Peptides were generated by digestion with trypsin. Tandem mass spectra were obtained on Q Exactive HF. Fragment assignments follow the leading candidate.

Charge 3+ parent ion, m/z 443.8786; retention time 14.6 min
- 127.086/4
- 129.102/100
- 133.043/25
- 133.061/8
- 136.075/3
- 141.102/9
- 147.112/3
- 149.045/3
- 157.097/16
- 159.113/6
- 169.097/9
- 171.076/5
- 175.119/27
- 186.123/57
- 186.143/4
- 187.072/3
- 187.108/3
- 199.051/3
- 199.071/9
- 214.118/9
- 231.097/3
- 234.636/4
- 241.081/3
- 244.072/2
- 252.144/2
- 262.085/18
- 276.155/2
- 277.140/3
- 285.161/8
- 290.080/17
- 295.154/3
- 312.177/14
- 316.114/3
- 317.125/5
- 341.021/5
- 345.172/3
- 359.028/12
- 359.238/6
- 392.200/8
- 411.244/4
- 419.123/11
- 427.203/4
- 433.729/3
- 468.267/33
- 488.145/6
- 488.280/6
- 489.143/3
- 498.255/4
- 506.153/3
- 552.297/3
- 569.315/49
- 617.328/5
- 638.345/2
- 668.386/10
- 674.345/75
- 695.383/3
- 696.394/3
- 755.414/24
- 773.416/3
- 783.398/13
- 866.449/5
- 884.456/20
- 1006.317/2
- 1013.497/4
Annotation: 129.102 -> a2, 133.043 -> immonium C(cam), 157.097 -> b2, 159.113 -> int SV-28, 169.097 -> int SV-18, 175.119 -> y1, 187.108 -> int SV, 234.636 -> y4^2+, 262.085 -> int C(cam)E-28, 276.155 -> y5-18^2+, 285.161 -> y5^2+, 290.080 -> int C(cam)E, 295.154 -> y2-17, 312.177 -> y2, 317.125 -> b3, 411.244 -> y3, 419.123 -> int C(cam)EE, 433.729 -> y8-18^2+, 468.267 -> y4, 506.153 -> int C(cam)EES, 569.315 -> y5, 668.386 -> y6, 755.414 -> y7, 866.449 -> y8-18, 884.456 -> y8, 1013.497 -> y9
Proposed peptide: GVC(cam)EESVTGVHR - confident, 99%
Mods: carbamidomethylation on C3
Monoisotopic mass: 1328.6143 Da
Explained intensity: 58%
Cleavages seen: 10 of 11
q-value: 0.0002
Observed mass: 1328.614 Da
Stretches of unproven order: G1-V2